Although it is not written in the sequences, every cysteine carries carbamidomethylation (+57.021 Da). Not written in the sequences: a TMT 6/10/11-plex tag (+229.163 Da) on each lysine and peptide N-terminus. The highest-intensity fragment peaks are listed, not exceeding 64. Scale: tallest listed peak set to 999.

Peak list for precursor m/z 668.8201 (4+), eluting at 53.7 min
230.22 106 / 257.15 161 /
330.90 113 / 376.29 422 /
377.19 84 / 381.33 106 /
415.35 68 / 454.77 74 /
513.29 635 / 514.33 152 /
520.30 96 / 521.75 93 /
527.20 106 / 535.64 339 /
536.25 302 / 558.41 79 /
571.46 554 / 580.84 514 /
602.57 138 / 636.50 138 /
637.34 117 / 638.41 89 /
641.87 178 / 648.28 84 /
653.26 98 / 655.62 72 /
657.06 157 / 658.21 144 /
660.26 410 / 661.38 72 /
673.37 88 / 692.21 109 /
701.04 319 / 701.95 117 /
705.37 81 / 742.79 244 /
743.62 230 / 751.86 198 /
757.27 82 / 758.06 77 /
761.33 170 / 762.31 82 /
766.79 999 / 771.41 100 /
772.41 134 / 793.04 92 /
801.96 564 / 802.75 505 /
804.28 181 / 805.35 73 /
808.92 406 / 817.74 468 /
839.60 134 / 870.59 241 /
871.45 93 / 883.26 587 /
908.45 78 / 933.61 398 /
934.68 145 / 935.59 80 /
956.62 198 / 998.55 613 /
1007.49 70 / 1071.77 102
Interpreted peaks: y2++ 257.15, y3++ 330.90, y1 376.29, y1 M+1 377.19, y4++ 381.33, y5++ 454.77, y2 513.29, y2 M+1 514.33, y6++ 520.30, b3-H2O 527.20, b7++ 535.64, b8++ 571.46, y12+++ 580.84, y8++ or b9++ 636.50, y3 660.26, y3 M+1 661.38, b4 673.37, y9++ 701.04, b11-H2O++ 742.79, b11++ 751.86, y4 761.33, y4 M+1 762.31, y10++ 766.79, y17+++ 771.41, y11++ 801.96, b5 804.28, b5 M+1 805.35, b12++ 817.74, y12++ 870.59, b13++ 883.26, y5 908.45, b6 933.61, b6 M+1 934.68, b14++ 956.62
Sequences that fit: {"MPSQMEHAMETMMFTFHK": "99%"}
PTMs: only the fixed ones | Explained intensity: 66% | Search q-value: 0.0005 | Order not shown by the fragments: P2-Q4, E10-T11

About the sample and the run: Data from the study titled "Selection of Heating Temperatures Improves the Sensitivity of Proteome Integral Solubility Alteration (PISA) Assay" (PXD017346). This sample is of Homo sapiens origin. Conditions of this sample: material: cell line lysate. Proteolysis was carried out with trypsin. Acquisition: CID on Orbitrap Fusion. Fragment m/z values are accurate only to about 0.5.